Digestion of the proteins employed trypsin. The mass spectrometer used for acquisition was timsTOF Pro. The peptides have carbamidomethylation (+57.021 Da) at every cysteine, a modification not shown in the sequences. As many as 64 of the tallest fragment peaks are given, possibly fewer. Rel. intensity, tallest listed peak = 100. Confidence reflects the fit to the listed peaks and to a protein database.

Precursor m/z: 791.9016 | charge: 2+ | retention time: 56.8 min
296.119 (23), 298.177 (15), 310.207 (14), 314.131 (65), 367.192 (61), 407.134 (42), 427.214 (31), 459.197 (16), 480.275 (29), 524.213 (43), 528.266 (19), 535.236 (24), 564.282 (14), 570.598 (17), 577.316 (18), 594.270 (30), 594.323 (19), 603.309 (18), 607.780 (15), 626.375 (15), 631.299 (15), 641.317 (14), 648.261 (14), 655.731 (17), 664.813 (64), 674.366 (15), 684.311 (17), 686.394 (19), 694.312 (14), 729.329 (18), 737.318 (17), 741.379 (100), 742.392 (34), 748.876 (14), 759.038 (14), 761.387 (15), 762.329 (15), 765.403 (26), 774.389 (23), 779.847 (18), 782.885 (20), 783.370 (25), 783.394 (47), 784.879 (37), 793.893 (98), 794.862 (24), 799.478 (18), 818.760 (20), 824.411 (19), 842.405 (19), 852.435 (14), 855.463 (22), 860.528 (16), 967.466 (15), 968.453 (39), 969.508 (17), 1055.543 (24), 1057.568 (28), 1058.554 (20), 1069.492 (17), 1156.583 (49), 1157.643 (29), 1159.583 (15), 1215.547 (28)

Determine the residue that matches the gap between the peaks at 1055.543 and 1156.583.
The two peaks differ by 101.040; this matches threonine (T), residue mass 101.048.

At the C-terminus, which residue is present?
Lysine, K.

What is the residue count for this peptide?
Residue count: 14.

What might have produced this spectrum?
SPELTSNLFNIYGK
Probability: 0.99

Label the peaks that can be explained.
y6	741.38
b3	314.13
y3	367.19
y10	1156.58
precursor-NH3++	783.39
b4	427.21
y4	480.28
y9	1055.54
b3-H2O	296.12
precursor-H2O++	782.89
y5	594.32
b5	528.27
b8-H2O	824.41
b8	842.41
b7	729.33

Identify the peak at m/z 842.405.
That's b8 at m/z 842.405, in other words the first 8 residues (SPELTSNL), charge 1+.